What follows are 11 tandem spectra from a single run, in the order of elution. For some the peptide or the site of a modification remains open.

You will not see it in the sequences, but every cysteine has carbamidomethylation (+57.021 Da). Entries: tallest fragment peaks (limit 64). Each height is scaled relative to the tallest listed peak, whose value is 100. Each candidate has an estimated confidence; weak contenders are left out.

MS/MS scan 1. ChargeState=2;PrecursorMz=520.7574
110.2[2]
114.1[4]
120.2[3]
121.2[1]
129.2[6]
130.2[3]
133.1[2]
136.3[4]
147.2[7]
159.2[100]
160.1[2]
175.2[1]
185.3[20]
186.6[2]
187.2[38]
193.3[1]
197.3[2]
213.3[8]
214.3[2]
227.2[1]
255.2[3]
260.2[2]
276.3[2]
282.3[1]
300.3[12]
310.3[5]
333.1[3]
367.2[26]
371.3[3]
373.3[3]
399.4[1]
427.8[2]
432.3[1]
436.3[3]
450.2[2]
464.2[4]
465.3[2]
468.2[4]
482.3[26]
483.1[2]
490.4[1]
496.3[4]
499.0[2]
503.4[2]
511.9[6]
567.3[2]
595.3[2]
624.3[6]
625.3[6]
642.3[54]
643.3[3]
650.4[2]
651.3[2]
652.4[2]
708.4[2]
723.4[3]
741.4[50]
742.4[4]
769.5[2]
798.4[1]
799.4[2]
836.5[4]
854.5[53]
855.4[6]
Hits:
  SVIVCN[+0.9840]GYK - firm, 99%
Molecular formula: C45H73N11O15S
Backbone bonds with an ion: 7 of 8
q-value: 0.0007
Order not fixed by the main ion series: S1-V2
Fragment assignments:
110.2[2] (?)
114.1[4] (?)
120.2[3] (?)
121.2[1] (?)
129.2[6] (y1-H2O)
130.2[3] (?)
133.1[2] (?)
136.3[4] (immonium Y)
147.2[7] (y1)
159.2[100] (a2)
160.1[2] (?)
175.2[1] (?)
185.3[20] (?)
186.6[2] (?)
187.2[38] (b2)
193.3[1] (?)
197.3[2] (?)
213.3[8] (?)
214.3[2] (?)
227.2[1] (?)
255.2[3] (?)
260.2[2] (?)
276.3[2] (?)
282.3[1] (?)
300.3[12] (b3)
310.3[5] (y2)
333.1[3] (?)
367.2[26] (y3)
371.3[3] (?)
373.3[3] (?)
399.4[1] (?)
427.8[2] (y7++)
432.3[1] (?)
436.3[3] (?)
450.2[2] (?)
464.2[4] (y4-H2O)
465.3[2] (?)
468.2[4] (?)
482.3[26] (y4)
483.1[2] (y4 isotope)
490.4[1] (?)
496.3[4] (?)
499.0[2] (?)
503.4[2] (?)
511.9[6] (p-H2O++)
567.3[2] (?)
595.3[2] (?)
624.3[6] (y5-H2O)
625.3[6] (y5-NH3)
642.3[54] (y5)
643.3[3] (y5 isotope)
650.4[2] (?)
651.3[2] (?)
652.4[2] (?)
708.4[2] (?)
723.4[3] (y6-H2O)
741.4[50] (y6)
742.4[4] (y6 isotope)
769.5[2] (?)
798.4[1] (?)
799.4[2] (?)
836.5[4] (y7-H2O)
854.5[53] (y7)
855.4[6] (y7 isotope)

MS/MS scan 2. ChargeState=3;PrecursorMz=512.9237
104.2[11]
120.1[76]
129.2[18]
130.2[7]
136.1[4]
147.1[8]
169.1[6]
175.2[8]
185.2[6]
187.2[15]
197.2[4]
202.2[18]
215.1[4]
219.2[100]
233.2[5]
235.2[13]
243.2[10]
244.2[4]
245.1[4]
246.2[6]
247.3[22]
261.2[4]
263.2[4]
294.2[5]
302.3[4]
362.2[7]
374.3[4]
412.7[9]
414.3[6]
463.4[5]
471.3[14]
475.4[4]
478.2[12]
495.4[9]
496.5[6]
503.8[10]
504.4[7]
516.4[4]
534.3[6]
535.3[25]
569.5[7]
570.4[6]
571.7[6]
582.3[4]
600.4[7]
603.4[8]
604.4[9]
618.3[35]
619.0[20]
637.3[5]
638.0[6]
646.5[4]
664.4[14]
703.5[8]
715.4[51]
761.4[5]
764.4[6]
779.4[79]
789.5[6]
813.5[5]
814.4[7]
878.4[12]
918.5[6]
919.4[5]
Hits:
  MMNQIEADKAGTVK as its M+1 isotope - good, 90%
Molecular formula: C63H110N18O22S2
Backbone bonds with an ion: 8 of 13
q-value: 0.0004
Order not fixed by the main ion series: N3-Q4, A7-D8, A10-T12
Fragment assignments:
104.2[11] (immonium M)
120.1[76] (?)
129.2[18] (y1-H2O)
130.2[7] (?)
136.1[4] (?)
147.1[8] (y1)
169.1[6] (?)
175.2[8] (?)
185.2[6] (?)
187.2[15] (?)
197.2[4] (?)
202.2[18] (?)
215.1[4] (?)
219.2[100] (?)
233.2[5] (?)
235.2[13] (a2)
243.2[10] (?)
244.2[4] (?)
245.1[4] (b2-H2O)
246.2[6] (y2)
247.3[22] (?)
261.2[4] (?)
263.2[4] (b2)
294.2[5] (?)
302.3[4] (?)
362.2[7] (?)
374.3[4] (?)
412.7[9] (?)
414.3[6] (?)
463.4[5] (?)
471.3[14] (?)
475.4[4] (y5)
478.2[12] (?)
495.4[9] (?)
496.5[6] (?)
503.8[10] (?)
504.4[7] (?)
516.4[4] (y10++)
534.3[6] (?)
535.3[25] (?)
569.5[7] (?)
570.4[6] (?)
571.7[6] (?)
582.3[4] (?)
600.4[7] (?)
603.4[8] (y6)
604.4[9] (?)
618.3[35] (b5)
619.0[20] (?)
637.3[5] (?)
638.0[6] (?)
646.5[4] (?)
664.4[14] (?)
703.5[8] (?)
715.4[51] (?)
761.4[5] (?)
764.4[6] (?)
779.4[79] (?)
789.5[6] (y8)
813.5[5] (?)
814.4[7] (?)
878.4[12] (?)
918.5[6] (y9)
919.4[5] (?)

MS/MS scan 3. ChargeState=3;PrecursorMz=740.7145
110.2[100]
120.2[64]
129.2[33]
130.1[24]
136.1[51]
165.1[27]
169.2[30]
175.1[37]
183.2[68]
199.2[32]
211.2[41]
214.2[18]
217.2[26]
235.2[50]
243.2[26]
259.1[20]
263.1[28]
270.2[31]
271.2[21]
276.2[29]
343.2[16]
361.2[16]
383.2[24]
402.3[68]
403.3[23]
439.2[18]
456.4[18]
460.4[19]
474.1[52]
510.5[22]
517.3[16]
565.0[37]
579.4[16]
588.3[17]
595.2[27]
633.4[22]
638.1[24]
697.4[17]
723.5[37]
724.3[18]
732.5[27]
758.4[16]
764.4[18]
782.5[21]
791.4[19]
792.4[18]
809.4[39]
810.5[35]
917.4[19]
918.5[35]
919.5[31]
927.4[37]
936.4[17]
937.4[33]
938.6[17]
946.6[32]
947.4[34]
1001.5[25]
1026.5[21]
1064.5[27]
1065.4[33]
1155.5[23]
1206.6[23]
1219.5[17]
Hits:
  RVFAYATHPIFSGNAAN[+0.9840]NLR - firm, 98%
Molecular formula: C100H150N30O28
Backbone bonds with an ion: 8 of 19
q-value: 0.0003
Order not fixed by the main ion series: R1-T7, P9-I10, S12-A15, N18-L19
Fragment assignments:
110.2[100] (immonium H)
120.2[64] (immonium F)
129.2[33] (?)
130.1[24] (?)
136.1[51] (immonium Y)
165.1[27] (?)
169.2[30] (?)
175.1[37] (y1)
183.2[68] (?)
199.2[32] (?)
211.2[41] (?)
214.2[18] (?)
217.2[26] (?)
235.2[50] (?)
243.2[26] (?)
259.1[20] (y4++)
263.1[28] (?)
270.2[31] (y2-H2O)
271.2[21] (?)
276.2[29] (?)
343.2[16] (?)
361.2[16] (?)
383.2[24] (?)
402.3[68] (y3)
403.3[23] (?)
439.2[18] (?)
456.4[18] (?)
460.4[19] (?)
474.1[52] (?)
510.5[22] (?)
517.3[16] (y4)
565.0[37] (?)
579.4[16] (?)
588.3[17] (y5)
595.2[27] (?)
633.4[22] (?)
638.1[24] (y12++)
697.4[17] (y13-H2O++)
723.5[37] (?)
724.3[18] (?)
732.5[27] (?)
758.4[16] (?)
764.4[18] (?)
782.5[21] (?)
791.4[19] (b7-H2O)
792.4[18] (?)
809.4[39] (b7)
810.5[35] (?)
917.4[19] (y9)
918.5[35] (?)
919.5[31] (?)
927.4[37] (?)
936.4[17] (?)
937.4[33] (?)
938.6[17] (?)
946.6[32] (b8)
947.4[34] (?)
1001.5[25] (?)
1026.5[21] (b9-NH3)
1064.5[27] (y10)
1065.4[33] (?)
1155.5[23] (?)
1206.6[23] (?)
1219.5[17] (?)

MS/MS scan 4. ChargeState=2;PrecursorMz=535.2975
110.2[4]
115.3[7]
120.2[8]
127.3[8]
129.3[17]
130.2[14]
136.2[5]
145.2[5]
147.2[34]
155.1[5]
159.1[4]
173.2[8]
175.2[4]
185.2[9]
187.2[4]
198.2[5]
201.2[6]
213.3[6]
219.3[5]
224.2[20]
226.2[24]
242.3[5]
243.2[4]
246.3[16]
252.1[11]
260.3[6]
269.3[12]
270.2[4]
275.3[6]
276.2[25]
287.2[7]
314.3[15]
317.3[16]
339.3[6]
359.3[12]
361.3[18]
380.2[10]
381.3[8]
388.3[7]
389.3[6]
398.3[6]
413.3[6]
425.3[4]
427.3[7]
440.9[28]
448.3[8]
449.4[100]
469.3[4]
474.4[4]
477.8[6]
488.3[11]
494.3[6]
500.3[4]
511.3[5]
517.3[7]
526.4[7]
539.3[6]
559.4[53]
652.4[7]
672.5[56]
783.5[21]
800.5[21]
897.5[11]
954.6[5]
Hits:
  N[+0.9840]GPQLAELVK - firm, 99%
Molecular formula: C47H80N12O16
Backbone bonds with an ion: 9 of 9
Order not fixed by the main ion series: none
Fragment assignments:
110.2[4] (?)
115.3[7] (?)
120.2[8] (?)
127.3[8] (?)
129.3[17] (?)
130.2[14] (?)
136.2[5] (?)
145.2[5] (a2)
147.2[34] (y1)
155.1[5] (b2-H2O)
159.1[4] (?)
173.2[8] (?)
175.2[4] (?)
185.2[9] (?)
187.2[4] (?)
198.2[5] (?)
201.2[6] (?)
213.3[6] (?)
219.3[5] (?)
224.2[20] (?)
226.2[24] (?)
242.3[5] (?)
243.2[4] (?)
246.3[16] (y2)
252.1[11] (b3-H2O)
260.3[6] (?)
269.3[12] (?)
270.2[4] (?)
275.3[6] (?)
276.2[25] (?)
287.2[7] (?)
314.3[15] (?)
317.3[16] (?)
339.3[6] (?)
359.3[12] (y3)
361.3[18] (?)
380.2[10] (b4-H2O)
381.3[8] (?)
388.3[7] (?)
389.3[6] (?)
398.3[6] (b4)
413.3[6] (?)
425.3[4] (?)
427.3[7] (?)
440.9[28] (?)
448.3[8] (?)
449.4[100] (y8++)
469.3[4] (?)
474.4[4] (?)
477.8[6] (y9++)
488.3[11] (y4)
494.3[6] (b5-NH3)
500.3[4] (?)
511.3[5] (b5)
517.3[7] (?)
526.4[7] (p-H2O++)
539.3[6] (?)
559.4[53] (y5)
652.4[7] (?)
672.5[56] (y6)
783.5[21] (y7-NH3)
800.5[21] (y7)
897.5[11] (y8)
954.6[5] (y9)

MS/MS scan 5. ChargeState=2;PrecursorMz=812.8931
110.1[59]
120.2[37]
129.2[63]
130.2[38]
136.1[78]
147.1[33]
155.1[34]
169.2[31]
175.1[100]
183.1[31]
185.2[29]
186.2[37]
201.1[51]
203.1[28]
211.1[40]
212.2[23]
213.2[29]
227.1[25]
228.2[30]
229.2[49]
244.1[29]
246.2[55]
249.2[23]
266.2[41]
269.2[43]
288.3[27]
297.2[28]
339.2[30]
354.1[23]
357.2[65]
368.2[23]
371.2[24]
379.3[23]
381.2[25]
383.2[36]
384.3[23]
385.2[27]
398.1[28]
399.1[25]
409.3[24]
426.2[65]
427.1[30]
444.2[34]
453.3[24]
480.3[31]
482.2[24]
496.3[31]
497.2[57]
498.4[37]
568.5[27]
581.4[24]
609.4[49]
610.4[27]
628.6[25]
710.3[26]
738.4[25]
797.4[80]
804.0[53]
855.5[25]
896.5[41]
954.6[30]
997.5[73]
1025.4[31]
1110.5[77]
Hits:
  [+42.0106]-DAQSALTVSETTFGR - fair, 70%
Fragment assignments:
110.1[59] (?)
120.2[37] (immonium F)
129.2[63] (?)
130.2[38] (?)
136.1[78] (?)
147.1[33] (?)
155.1[34] (?)
169.2[31] (?)
175.1[100] (y1)
183.1[31] (?)
185.2[29] (?)
186.2[37] (?)
201.1[51] (a2)
203.1[28] (?)
211.1[40] (b2-H2O)
212.2[23] (?)
213.2[29] (?)
227.1[25] (?)
228.2[30] (?)
229.2[49] (b2)
244.1[29] (?)
246.2[55] (?)
249.2[23] (?)
266.2[41] (?)
269.2[43] (?)
288.3[27] (?)
297.2[28] (?)
339.2[30] (b3-H2O)
354.1[23] (?)
357.2[65] (b3)
368.2[23] (?)
371.2[24] (?)
379.3[23] (y3)
381.2[25] (?)
383.2[36] (?)
384.3[23] (?)
385.2[27] (?)
398.1[28] (?)
399.1[25] (?)
409.3[24] (?)
426.2[65] (b4-H2O)
427.1[30] (?)
444.2[34] (b4)
453.3[24] (?)
480.3[31] (y4)
482.2[24] (?)
496.3[31] (?)
497.2[57] (b5-H2O)
498.4[37] (?)
568.5[27] (?)
581.4[24] (y5)
609.4[49] (?)
610.4[27] (?)
628.6[25] (?)
710.3[26] (y6)
738.4[25] (?)
797.4[80] (y7)
804.0[53] (p-H2O++)
855.5[25] (?)
896.5[41] (y8)
954.6[30] (?)
997.5[73] (y9)
1025.4[31] (?)
1110.5[77] (y10)

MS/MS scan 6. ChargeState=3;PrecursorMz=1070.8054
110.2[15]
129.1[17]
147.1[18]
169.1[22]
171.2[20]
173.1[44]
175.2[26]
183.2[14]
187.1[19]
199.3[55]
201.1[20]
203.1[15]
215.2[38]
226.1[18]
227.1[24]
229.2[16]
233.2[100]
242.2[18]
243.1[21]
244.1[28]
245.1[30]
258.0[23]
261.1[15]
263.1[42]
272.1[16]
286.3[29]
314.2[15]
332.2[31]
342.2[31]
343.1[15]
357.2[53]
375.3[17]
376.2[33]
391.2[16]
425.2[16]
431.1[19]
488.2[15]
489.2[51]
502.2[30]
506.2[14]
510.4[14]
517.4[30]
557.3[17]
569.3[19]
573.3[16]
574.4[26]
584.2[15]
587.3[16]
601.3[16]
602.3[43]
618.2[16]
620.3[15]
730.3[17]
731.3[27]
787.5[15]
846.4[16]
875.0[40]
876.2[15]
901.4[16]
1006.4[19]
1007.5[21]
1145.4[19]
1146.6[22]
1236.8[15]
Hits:
  LIDM[+15.9949]LEDCDDVQEVYHN[+0.9840]GEISDEVAATL - fair, 65%
  LIDM[+15.9949]LEDCDDVQEVYHNGEISDEVAATL as its M+1 isotope - speculative, 10%
  LIDM[+15.9949]LEDCDDVQ[+0.9840]EVYHNGEISDEVAATL - speculative, 5%
Fragment assignments for the first candidate:
110.2[15] (immonium H)
129.1[17] (?)
147.1[18] (?)
169.1[22] (?)
171.2[20] (?)
173.1[44] (?)
175.2[26] (?)
183.2[14] (?)
187.1[19] (?)
199.3[55] (a2)
201.1[20] (?)
203.1[15] (?)
215.2[38] (y2-H2O)
226.1[18] (?)
227.1[24] (b2)
229.2[16] (?)
233.2[100] (y2)
242.2[18] (?)
243.1[21] (?)
244.1[28] (?)
245.1[30] (b4++)
258.0[23] (?)
261.1[15] (?)
263.1[42] (?)
272.1[16] (?)
286.3[29] (?)
314.2[15] (a3)
332.2[31] (?)
342.2[31] (b3)
343.1[15] (?)
357.2[53] (?)
375.3[17] (y4)
376.2[33] (?)
391.2[16] (?)
425.2[16] (?)
431.1[19] (?)
488.2[15] (?)
489.2[51] (b4)
502.2[30] (?)
506.2[14] (?)
510.4[14] (?)
517.4[30] (?)
557.3[17] (?)
569.3[19] (?)
573.3[16] (?)
574.4[26] (?)
584.2[15] (b5-H2O)
587.3[16] (?)
601.3[16] (?)
602.3[43] (b5)
618.2[16] (?)
620.3[15] (?)
730.3[17] (?)
731.3[27] (b6)
787.5[15] (?)
846.4[16] (b7 or b14++)
875.0[40] (?)
876.2[15] (?)
901.4[16] (?)
1006.4[19] (b8)
1007.5[21] (?)
1145.4[19] (?)
1146.6[22] (?)
1236.8[15] (?)

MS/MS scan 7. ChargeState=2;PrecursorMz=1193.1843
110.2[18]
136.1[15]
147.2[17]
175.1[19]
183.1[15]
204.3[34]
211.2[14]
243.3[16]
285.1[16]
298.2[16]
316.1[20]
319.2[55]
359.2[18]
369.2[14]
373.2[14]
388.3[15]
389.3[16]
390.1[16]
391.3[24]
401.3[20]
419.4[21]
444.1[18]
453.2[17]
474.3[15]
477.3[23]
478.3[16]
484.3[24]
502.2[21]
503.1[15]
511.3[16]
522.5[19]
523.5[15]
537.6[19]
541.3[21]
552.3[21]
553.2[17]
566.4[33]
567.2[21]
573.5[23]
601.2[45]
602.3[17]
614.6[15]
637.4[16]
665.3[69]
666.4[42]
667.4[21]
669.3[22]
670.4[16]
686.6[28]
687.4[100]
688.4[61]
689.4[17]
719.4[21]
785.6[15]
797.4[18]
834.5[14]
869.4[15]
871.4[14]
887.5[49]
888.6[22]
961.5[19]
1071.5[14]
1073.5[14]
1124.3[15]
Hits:
  LPAHM[+15.9949]VPVVLLQLASLPLSAN[+0.9840]GK - fair, 65%
Fragment assignments:
110.2[18] (immonium H)
136.1[15] (?)
147.2[17] (y1)
175.1[19] (?)
183.1[15] (a2)
204.3[34] (y2)
211.2[14] (b2)
243.3[16] (?)
285.1[16] (?)
298.2[16] (?)
316.1[20] (?)
319.2[55] (y3)
359.2[18] (?)
369.2[14] (?)
373.2[14] (y4-NH3)
388.3[15] (?)
389.3[16] (?)
390.1[16] (y4)
391.3[24] (a4)
401.3[20] (b4-H2O)
419.4[21] (b4)
444.1[18] (?)
453.2[17] (?)
474.3[15] (?)
477.3[23] (y5)
478.3[16] (?)
484.3[24] (?)
502.2[21] (?)
503.1[15] (?)
511.3[16] (?)
522.5[19] (?)
523.5[15] (?)
537.6[19] (?)
541.3[21] (?)
552.3[21] (?)
553.2[17] (?)
566.4[33] (b5)
567.2[21] (?)
573.5[23] (?)
601.2[45] (?)
602.3[17] (?)
614.6[15] (?)
637.4[16] (a6)
665.3[69] (b6)
666.4[42] (?)
667.4[21] (?)
669.3[22] (?)
670.4[16] (?)
686.6[28] (?)
687.4[100] (y7)
688.4[61] (?)
689.4[17] (?)
719.4[21] (?)
785.6[15] (?)
797.4[18] (?)
834.5[14] (?)
869.4[15] (?)
871.4[14] (?)
887.5[49] (y9)
888.6[22] (y9 isotope)
961.5[19] (?)
1071.5[14] (y11)
1073.5[14] (b10)
1124.3[15] (?)

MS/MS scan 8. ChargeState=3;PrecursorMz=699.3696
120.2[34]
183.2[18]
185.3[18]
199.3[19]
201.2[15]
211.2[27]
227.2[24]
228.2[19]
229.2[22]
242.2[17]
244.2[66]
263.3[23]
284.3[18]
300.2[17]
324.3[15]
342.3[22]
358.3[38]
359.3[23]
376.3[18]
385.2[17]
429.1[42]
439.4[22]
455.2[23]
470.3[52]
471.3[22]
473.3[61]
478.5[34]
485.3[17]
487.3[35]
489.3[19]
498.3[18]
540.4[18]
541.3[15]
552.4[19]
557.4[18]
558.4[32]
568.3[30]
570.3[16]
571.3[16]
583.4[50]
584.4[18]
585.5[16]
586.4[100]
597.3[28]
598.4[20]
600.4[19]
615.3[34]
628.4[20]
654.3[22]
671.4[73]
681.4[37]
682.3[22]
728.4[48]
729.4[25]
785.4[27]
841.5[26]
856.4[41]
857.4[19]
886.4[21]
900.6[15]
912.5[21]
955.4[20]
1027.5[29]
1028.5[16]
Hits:
  [+43.0058]-IADQISDAVLDAILQQDPK - tentative, 55%
Fragment assignments:
120.2[34] (?)
183.2[18] (?)
185.3[18] (?)
199.3[19] (?)
201.2[15] (?)
211.2[27] (?)
227.2[24] (y2-NH3)
228.2[19] (?)
229.2[22] (?)
242.2[17] (?)
244.2[66] (y2)
263.3[23] (?)
284.3[18] (?)
300.2[17] (?)
324.3[15] (?)
342.3[22] (?)
358.3[38] (?)
359.3[23] (?)
376.3[18] (?)
385.2[17] (?)
429.1[42] (?)
439.4[22] (?)
455.2[23] (?)
470.3[52] (?)
471.3[22] (?)
473.3[61] (?)
478.5[34] (?)
485.3[17] (?)
487.3[35] (y4)
489.3[19] (?)
498.3[18] (?)
540.4[18] (?)
541.3[15] (?)
552.4[19] (?)
557.4[18] (?)
558.4[32] (?)
568.3[30] (?)
570.3[16] (?)
571.3[16] (y10++)
583.4[50] (?)
584.4[18] (?)
585.5[16] (?)
586.4[100] (?)
597.3[28] (y5-H2O)
598.4[20] (?)
600.4[19] (?)
615.3[34] (y5)
628.4[20] (b12++)
654.3[22] (b6-NH3)
671.4[73] (b6)
681.4[37] (?)
682.3[22] (?)
728.4[48] (y6)
729.4[25] (y6 isotope)
785.4[27] (?)
841.5[26] (y7)
856.4[41] (?)
857.4[19] (?)
886.4[21] (?)
900.6[15] (?)
912.5[21] (y8)
955.4[20] (?)
1027.5[29] (y9)
1028.5[16] (y9 isotope)

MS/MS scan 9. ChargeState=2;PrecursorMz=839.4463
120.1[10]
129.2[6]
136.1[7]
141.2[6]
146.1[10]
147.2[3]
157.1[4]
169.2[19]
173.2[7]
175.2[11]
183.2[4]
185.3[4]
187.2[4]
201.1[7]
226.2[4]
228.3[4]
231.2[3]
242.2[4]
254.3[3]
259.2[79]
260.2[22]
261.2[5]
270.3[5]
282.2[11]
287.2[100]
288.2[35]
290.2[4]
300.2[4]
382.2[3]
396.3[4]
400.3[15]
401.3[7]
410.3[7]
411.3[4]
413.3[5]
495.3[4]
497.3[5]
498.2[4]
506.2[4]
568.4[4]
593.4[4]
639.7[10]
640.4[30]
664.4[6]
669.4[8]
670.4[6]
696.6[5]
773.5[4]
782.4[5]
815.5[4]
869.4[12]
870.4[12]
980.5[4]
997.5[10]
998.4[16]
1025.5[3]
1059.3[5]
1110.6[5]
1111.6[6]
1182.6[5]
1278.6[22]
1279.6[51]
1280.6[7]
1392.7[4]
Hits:
  [+26.0157]-LFIPAIQSIYSEDR - good, 85%
Backbone bonds with an ion: 11 of 13
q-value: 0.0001
From protein: Putative tail sheath protein (SPN3US_0256, G5DEZ9)
Order not fixed by the main ion series: L1-F2, S11-E12
Fragment assignments:
120.1[10] (immonium F)
129.2[6] (?)
136.1[7] (immonium Y)
141.2[6] (?)
146.1[10] (?)
147.2[3] (?)
157.1[4] (y1-H2O)
169.2[19] (?)
173.2[7] (?)
175.2[11] (y1)
183.2[4] (?)
185.3[4] (?)
187.2[4] (?)
201.1[7] (?)
226.2[4] (?)
228.3[4] (?)
231.2[3] (?)
242.2[4] (?)
254.3[3] (?)
259.2[79] (a2)
260.2[22] (?)
261.2[5] (?)
270.3[5] (?)
282.2[11] (?)
287.2[100] (b2)
288.2[35] (?)
290.2[4] (y2)
300.2[4] (?)
382.2[3] (b3-H2O)
396.3[4] (?)
400.3[15] (b3)
401.3[7] (?)
410.3[7] (?)
411.3[4] (?)
413.3[5] (?)
495.3[4] (?)
497.3[5] (b4)
498.2[4] (?)
506.2[4] (y4)
568.4[4] (b5)
593.4[4] (?)
639.7[10] (y11++)
640.4[30] (?)
664.4[6] (b6-NH3)
669.4[8] (y5)
670.4[6] (?)
696.6[5] (y12++)
773.5[4] (?)
782.4[5] (y6)
815.5[4] (?)
869.4[12] (y7)
870.4[12] (?)
980.5[4] (y8-NH3)
997.5[10] (y8)
998.4[16] (?)
1025.5[3] (?)
1059.3[5] (?)
1110.6[5] (y9)
1111.6[6] (?)
1182.6[5] (?)
1278.6[22] (y11)
1279.6[51] (?)
1280.6[7] (?)
1392.7[4] (?)

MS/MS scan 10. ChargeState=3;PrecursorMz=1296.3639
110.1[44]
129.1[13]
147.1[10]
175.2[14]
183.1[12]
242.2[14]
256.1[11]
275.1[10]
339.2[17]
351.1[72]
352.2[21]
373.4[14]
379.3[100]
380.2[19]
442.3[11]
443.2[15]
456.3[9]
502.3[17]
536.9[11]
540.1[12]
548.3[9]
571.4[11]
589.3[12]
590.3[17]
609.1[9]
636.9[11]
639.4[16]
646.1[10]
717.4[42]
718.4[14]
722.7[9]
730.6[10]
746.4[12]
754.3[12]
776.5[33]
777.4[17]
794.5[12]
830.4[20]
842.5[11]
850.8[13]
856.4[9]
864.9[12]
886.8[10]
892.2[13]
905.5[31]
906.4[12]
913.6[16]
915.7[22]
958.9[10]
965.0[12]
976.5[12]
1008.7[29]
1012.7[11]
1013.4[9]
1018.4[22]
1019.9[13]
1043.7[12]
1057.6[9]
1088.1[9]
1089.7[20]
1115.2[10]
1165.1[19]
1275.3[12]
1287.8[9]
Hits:
  GLAHPLKPVVM[+15.9949]LGNN[+0.9840]GLTEGVLAEIEQALEHHELIK - fair, 80%
  GLAHPLKPVVM[+15.9949]LGN[+0.9840]NGLTEGVLAEIEQALEHHELIK - speculative, 10%
Too few site-determining ions to place the modification firmly.
Fragment assignments for the first candidate:
110.1[44] (immonium H)
129.1[13] (y1-H2O)
147.1[10] (y1)
175.2[14] (?)
183.1[12] (?)
242.2[14] (b3)
256.1[11] (?)
275.1[10] (?)
339.2[17] (?)
351.1[72] (a4)
352.2[21] (?)
373.4[14] (y3)
379.3[100] (b4)
380.2[19] (b4 isotope)
442.3[11] (?)
443.2[15] (?)
456.3[9] (?)
502.3[17] (y4)
536.9[11] (?)
540.1[12] (?)
548.3[9] (?)
571.4[11] (b6-H2O)
589.3[12] (b6)
590.3[17] (?)
609.1[9] (?)
636.9[11] (b12++)
639.4[16] (y5)
646.1[10] (?)
717.4[42] (b7)
718.4[14] (b7 isotope)
722.7[9] (b14++)
730.6[10] (y12++)
746.4[12] (?)
754.3[12] (?)
776.5[33] (y6)
777.4[17] (y6 isotope)
794.5[12] (?)
830.4[20] (y14++)
842.5[11] (?)
850.8[13] (?)
856.4[9] (?)
864.9[12] (b17++)
886.8[10] (?)
892.2[13] (?)
905.5[31] (y7)
906.4[12] (y7 isotope)
913.6[16] (b9)
915.7[22] (b18++)
958.9[10] (?)
965.0[12] (?)
976.5[12] (?)
1008.7[29] (b20++)
1012.7[11] (b10)
1013.4[9] (?)
1018.4[22] (?)
1019.9[13] (?)
1043.7[12] (?)
1057.6[9] (?)
1088.1[9] (?)
1089.7[20] (y9)
1115.2[10] (?)
1165.1[19] (y21++)
1275.3[12] (?)
1287.8[9] (?)

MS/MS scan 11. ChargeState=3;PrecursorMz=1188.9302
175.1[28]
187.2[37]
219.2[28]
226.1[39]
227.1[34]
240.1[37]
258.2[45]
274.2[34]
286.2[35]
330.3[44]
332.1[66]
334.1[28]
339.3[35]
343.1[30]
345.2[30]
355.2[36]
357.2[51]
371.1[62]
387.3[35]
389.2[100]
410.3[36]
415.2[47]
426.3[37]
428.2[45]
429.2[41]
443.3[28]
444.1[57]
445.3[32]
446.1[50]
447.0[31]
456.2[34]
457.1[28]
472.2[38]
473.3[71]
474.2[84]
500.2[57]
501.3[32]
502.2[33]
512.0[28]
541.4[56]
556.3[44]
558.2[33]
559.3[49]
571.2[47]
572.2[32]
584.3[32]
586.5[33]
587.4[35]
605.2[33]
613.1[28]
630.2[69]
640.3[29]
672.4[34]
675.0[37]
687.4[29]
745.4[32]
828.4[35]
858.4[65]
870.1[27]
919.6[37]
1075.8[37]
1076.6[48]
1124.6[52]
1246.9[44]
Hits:
  ADSDIGALDLTLDIGNAAFSTVFSRPVTENPTQK as its M+1 isotope - speculative, 15%
  ADSDIGALDLTLDIGN[+0.9840]AAFSTVFSRPVTENPTQK - speculative, 15%
  ADSDIGALDLTLDIGNAAFSTVFSRPVTENPTQ[+0.9840]K - speculative, 5%
Fragment assignments for the first candidate:
175.1[28] (?)
187.2[37] (b2)
219.2[28] (?)
226.1[39] (?)
227.1[34] (?)
240.1[37] (?)
258.2[45] (?)
274.2[34] (b3)
286.2[35] (?)
330.3[44] (?)
332.1[66] (?)
334.1[28] (?)
339.3[35] (?)
343.1[30] (?)
345.2[30] (?)
355.2[36] (?)
357.2[51] (?)
371.1[62] (b4-H2O)
387.3[35] (?)
389.2[100] (b4)
410.3[36] (?)
415.2[47] (?)
426.3[37] (?)
428.2[45] (?)
429.2[41] (?)
443.3[28] (?)
444.1[57] (?)
445.3[32] (?)
446.1[50] (?)
447.0[31] (?)
456.2[34] (?)
457.1[28] (?)
472.2[38] (?)
473.3[71] (y4)
474.2[84] (?)
500.2[57] (?)
501.3[32] (?)
502.2[33] (b5)
512.0[28] (?)
541.4[56] (?)
556.3[44] (?)
558.2[33] (?)
559.3[49] (b6)
571.2[47] (?)
572.2[32] (?)
584.3[32] (?)
586.5[33] (?)
587.4[35] (y5)
605.2[33] (?)
613.1[28] (?)
630.2[69] (?)
640.3[29] (?)
672.4[34] (?)
675.0[37] (?)
687.4[29] (?)
745.4[32] (?)
828.4[35] (b17++)
858.4[65] (b9)
870.1[27] (?)
919.6[37] (?)
1075.8[37] (?)
1076.6[48] (?)
1124.6[52] (?)
1246.9[44] (y23++)

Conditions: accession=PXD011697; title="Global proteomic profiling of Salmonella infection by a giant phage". The analysed material came from Salmonella phage SPN3US. Experimental condition: material: cells; medium: M9CA medium with glucose. The peptides come from proteins digested with trypsin. The instrument in this experiment was Orbitrap Fusion Lumos. Fragment masses are of low resolution, good to about 0.5 m/z.